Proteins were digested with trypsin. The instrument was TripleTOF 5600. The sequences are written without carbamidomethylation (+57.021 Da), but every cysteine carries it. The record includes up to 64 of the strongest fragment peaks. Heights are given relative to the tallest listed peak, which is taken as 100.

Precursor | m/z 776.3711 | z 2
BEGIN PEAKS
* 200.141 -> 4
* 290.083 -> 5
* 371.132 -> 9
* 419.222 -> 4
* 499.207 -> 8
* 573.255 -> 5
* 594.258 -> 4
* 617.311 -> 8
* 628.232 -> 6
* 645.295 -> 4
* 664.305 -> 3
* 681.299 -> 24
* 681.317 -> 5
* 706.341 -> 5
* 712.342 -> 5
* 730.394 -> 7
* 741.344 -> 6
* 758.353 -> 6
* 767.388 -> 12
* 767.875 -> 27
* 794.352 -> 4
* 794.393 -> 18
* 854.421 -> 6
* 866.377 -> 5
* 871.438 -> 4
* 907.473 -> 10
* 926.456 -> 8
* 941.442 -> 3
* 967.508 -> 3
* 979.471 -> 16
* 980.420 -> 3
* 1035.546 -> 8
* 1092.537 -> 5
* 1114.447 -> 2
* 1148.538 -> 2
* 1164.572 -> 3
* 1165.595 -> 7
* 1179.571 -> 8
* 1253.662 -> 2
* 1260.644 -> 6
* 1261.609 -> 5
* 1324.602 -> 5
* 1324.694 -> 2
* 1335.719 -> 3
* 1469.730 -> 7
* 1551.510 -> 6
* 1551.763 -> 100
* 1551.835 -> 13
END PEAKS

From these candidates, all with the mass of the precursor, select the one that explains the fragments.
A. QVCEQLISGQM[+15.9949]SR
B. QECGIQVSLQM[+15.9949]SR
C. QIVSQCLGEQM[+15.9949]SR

A
For the b and y ions, the match counts are 8 for A, 1 for B and 1 for C.

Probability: 0.99
Explained peaks:
681.299 y6
794.393 y7
907.473 y8
758.353 b6
854.421 b7-NH3
1324.602 y11
712.342 y12 2+
871.438 b7
200.141 a2
941.442 b8-NH3
1164.572 y10